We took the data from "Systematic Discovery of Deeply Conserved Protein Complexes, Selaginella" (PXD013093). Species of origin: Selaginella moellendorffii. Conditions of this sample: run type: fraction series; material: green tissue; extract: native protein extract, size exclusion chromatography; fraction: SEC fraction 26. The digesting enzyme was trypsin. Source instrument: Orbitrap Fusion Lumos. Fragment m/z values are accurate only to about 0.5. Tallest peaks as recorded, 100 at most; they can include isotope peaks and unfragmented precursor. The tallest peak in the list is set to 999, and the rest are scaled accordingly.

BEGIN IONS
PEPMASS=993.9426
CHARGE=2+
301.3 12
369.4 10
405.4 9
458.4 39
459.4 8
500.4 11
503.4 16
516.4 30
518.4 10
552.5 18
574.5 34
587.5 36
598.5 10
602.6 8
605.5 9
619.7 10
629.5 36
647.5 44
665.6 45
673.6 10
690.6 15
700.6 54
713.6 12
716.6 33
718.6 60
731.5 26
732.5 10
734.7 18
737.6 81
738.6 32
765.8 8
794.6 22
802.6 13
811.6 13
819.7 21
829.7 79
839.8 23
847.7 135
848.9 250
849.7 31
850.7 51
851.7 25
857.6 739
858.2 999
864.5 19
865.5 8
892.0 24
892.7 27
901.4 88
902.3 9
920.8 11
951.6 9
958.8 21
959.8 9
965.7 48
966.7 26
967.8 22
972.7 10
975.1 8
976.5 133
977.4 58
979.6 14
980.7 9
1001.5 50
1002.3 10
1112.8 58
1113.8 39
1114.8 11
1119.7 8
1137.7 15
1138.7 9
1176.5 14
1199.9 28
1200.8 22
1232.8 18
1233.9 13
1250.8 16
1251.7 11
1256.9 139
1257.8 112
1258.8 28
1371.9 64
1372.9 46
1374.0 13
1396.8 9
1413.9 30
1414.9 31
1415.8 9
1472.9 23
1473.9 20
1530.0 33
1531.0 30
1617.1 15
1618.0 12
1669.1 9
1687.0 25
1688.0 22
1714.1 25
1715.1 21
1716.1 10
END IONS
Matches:
- WSPSGTDGSFDIYASDGPK [very high]
Modified residues: none | Monoisotopic mass: 1985.8643 Da | Precursor mass error: +3.2 ppm | Share of listed intensity explained: 43% | Cleavages seen: 13 of 18 | Measured neutral mass: 1985.871 Da
Assigned peaks:
y6	574.5
y7	737.6
y8	850.7
y9	965.7
y10	1112.8
y11	1199.9
y12	1256.9
y13	1371.9
y14	1472.9
y15	1530.0
y17++	857.6
y18++	901.4
b4	458.4
b7	731.5
b13	1413.9
b16	1687.0
a9	847.7
b4 isotope	459.4
b7 isotope	732.5
y7 isotope	738.6
y8 isotope	851.7
y9 isotope	966.7
y10 isotope	1113.8
y11 isotope	1200.8
y12 isotope	1257.8
y13 isotope	1372.9
b13 isotope	1414.9
y14 isotope	1473.9
y15 isotope	1531.0
b16 isotope	1688.0